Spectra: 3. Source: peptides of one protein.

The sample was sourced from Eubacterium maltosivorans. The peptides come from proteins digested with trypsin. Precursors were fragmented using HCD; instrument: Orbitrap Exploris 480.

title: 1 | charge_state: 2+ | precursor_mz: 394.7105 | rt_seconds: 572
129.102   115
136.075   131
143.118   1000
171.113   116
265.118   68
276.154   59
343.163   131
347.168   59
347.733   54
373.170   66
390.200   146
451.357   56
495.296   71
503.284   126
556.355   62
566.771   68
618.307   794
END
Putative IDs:
1. GIDINEK, probability 99%
Ion assignments:
- 129.102: y1-H2O
- 143.118: a2
- 171.113: b2
- 276.154: y2
- 343.163: internal-DIN
- 373.170: y3-NH3
- 390.200: y3
- 503.284: y4
- 618.307: y5

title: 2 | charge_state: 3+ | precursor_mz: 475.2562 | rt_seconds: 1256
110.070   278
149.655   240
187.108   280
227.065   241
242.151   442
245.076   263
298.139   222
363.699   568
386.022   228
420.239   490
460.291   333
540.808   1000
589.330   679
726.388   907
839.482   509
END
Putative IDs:
1. EDVLQIHEATLR, probability 99%
Ion assignments:
- 110.070: imm(H)
- 227.065: b2-H2O
- 242.151: internal-LQ
- 245.076: b2
- 363.699: y6++
- 420.239: y7++
- 460.291: y4
- 540.808: y9++
- 589.330: y5
- 726.388: y6
- 839.482: y7

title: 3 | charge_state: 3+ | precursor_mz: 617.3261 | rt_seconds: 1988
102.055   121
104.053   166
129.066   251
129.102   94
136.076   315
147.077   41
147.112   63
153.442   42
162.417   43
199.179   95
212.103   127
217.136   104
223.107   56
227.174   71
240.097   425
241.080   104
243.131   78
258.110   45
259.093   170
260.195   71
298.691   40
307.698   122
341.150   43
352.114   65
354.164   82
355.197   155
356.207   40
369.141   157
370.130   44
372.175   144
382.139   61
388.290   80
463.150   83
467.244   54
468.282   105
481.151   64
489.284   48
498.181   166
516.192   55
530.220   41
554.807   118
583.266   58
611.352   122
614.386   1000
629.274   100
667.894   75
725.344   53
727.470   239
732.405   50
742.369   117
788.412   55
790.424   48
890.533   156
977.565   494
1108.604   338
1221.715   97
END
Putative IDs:
1. EQEEIIMSYLPEKLK, probability 99%
Ion assignments:
- 102.055: a1
- 104.053: imm(M)
- 129.102: y1-H2O
- 136.076: imm(Y)
- 147.112: y1
- 199.179: internal-II-CO
- 227.174: internal-II
- 240.097: b2-H2O
- 241.080: b2-NH3
- 243.131: internal-EI
- 258.110: b2
- 259.093: internal-EE
- 260.195: y2
- 298.691: y5-H2O++
- 307.698: y5++
- 354.164: internal-EEI-H2O
- 355.197: internal-PEK
- 369.141: b3-H2O
- 370.130: b3-NH3
- 372.175: internal-EEI
- 382.139: internal-MSY
- 388.290: y3
- 468.282: internal-LPEK
- 489.284: y8++
- 498.181: b4-H2O
- 516.192: b4
- 554.807: y9++
- 611.352: y10++
- 614.386: y5
- 629.274: b5
- 667.894: y11++
- 725.344: b6-NH3
- 727.470: y6
- 732.405: y12++
- 742.369: b6
- 788.412: y13-NH3++
- 890.533: y7
- 977.565: y8
- 1108.604: y9

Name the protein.
Trimethylamine methyltransferase (CPZ25_014370, A0A4P9CC87).

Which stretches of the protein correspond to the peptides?
EDVLQIHEATLR (11-22), GIDINEK (383-389), EQEEIIMSYLPEKLK (463-477).

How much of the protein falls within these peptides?
Covered residues: 34/480 (7%).